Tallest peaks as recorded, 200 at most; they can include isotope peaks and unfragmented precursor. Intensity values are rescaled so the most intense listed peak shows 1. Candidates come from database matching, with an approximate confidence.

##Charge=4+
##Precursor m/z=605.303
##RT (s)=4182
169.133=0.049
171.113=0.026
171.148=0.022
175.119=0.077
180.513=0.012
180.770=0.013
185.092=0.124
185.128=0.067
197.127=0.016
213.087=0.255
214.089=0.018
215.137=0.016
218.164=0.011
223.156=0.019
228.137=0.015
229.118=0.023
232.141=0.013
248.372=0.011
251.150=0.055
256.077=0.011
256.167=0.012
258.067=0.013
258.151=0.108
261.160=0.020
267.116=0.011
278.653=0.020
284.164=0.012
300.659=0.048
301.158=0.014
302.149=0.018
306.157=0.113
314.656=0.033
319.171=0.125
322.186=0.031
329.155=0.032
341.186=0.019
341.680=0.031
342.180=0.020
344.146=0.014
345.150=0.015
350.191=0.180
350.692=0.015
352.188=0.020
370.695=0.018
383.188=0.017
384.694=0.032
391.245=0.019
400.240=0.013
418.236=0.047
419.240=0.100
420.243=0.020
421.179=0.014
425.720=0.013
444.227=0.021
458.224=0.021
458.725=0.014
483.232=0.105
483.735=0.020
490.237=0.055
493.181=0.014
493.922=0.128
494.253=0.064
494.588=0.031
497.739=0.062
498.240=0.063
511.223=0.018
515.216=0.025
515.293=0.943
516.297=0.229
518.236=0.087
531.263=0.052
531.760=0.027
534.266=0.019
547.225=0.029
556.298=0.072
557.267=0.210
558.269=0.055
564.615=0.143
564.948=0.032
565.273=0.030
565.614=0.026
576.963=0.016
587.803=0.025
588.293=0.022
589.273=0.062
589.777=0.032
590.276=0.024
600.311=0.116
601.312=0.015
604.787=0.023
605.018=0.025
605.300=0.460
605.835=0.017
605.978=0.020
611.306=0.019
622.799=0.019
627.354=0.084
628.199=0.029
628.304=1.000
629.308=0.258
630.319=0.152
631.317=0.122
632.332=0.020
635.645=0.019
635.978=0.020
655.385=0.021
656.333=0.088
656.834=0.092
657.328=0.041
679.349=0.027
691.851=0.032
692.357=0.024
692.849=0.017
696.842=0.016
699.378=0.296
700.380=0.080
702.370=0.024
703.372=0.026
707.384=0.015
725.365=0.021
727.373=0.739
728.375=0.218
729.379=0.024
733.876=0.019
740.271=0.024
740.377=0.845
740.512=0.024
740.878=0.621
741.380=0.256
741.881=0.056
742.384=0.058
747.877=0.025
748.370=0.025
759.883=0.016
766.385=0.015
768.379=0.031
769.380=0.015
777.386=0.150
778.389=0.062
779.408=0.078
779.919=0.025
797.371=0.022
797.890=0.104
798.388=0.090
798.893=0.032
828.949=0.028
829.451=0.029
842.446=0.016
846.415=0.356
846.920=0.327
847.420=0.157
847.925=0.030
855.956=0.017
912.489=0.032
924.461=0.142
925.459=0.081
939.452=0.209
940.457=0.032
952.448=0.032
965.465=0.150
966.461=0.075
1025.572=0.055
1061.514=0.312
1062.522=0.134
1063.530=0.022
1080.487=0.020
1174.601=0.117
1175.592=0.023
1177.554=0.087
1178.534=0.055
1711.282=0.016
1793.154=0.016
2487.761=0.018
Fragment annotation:
ion	m/z
y(1) +R	175.119
y(2) +G	232.141
y(3) +S	319.171
y(4) +V	418.236
y(5) +P	515.293
y(5)(2+)	258.151
y(6) +D	630.319
y(7) +F	777.386
y(8) +F	924.461
y(9) +H	1061.514
y(9)(2+)	531.263
y(10) +L	1174.601
y(10)(2+)	587.803
y(11)(2+) +H	656.333
y(12)(2+) +A	691.851
y(13)(2+) +P	740.377
y(13)(3+)	493.922
y(14)(2+) +D	797.890
y(15)(2+) +P	846.415
y(15)(3+)	564.615
b(3) +GDR	329.155
b(5) +VE	557.267
b(6) +A	628.304
b(6)(2+)	314.656
b(7) +V	727.373
b(9) +PD	939.452
b(12)(2+) +PAH	622.799
b(13)(2+) +L	679.349
b(14)(2+) +H	747.877
b(17)(2+) +FFD	952.448
y(3)-17	302.149
a(6)	600.311
a(7)	699.378
parent(4+)	605.300
VP-28 internal	169.133
AV internal	171.113
PD-28 internal	185.092
VP internal	197.127
PD internal	213.087
HL-28 internal	223.156
VE internal	229.118
HL internal	251.150
PAH internal	306.157
AHL internal	322.186
PAHL internal	419.240
PDPAH internal	518.236
HFFD internal	547.225
PAHLH internal	556.298
PDPAHL internal	631.317
PAHLHF internal	703.372
PD internal+i	214.089
PAHL internal+i	420.243
y(13)(3+)+i	494.253
y(13)(3+)+2i	494.588
y(5)+i	516.297
y(9)(2+)+i	531.760
b(5)+i	558.269
y(15)(3+)+i	564.948
a(6)+i	601.312
b(6)+i	629.308
y(11)(2+)+i	656.834
y(12)(2+)+i	692.357
a(7)+i	700.380
b(7)+i	728.375
b(7)+2i	729.379
y(13)(2+)+i	740.878
y(13)(2+)+2i	741.380
y(13)(2+)+3i	741.881
y(7)+i	778.389
y(14)(2+)+i	798.388
y(14)(2+)+2i	798.893
y(15)(2+)+i	846.920
y(15)(2+)+2i	847.420
y(15)(2+)+3i	847.925
y(8)+i	925.459
b(9)+i	940.457
y(9)+i	1062.522
y(9)+2i	1063.530
Peptide call: GDRVEAVPDPAHLHFFDPVSGR (secure, 99%)
PTMs: none
Calculated monoisotopic mass: 2417.1876 Da
Intensity explained: 80%
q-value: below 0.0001
Neutral mass: 2417.183 Da

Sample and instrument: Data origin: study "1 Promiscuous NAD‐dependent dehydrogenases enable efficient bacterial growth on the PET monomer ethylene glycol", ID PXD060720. Sample from Paracoccus denitrificans SD1. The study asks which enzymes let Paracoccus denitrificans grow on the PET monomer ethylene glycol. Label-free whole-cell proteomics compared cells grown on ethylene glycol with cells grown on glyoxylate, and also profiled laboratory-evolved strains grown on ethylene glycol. Cleavage enzyme: trypsin. The instrument in this experiment was Orbitrap Exploris 480; ions were fragmented by HCD.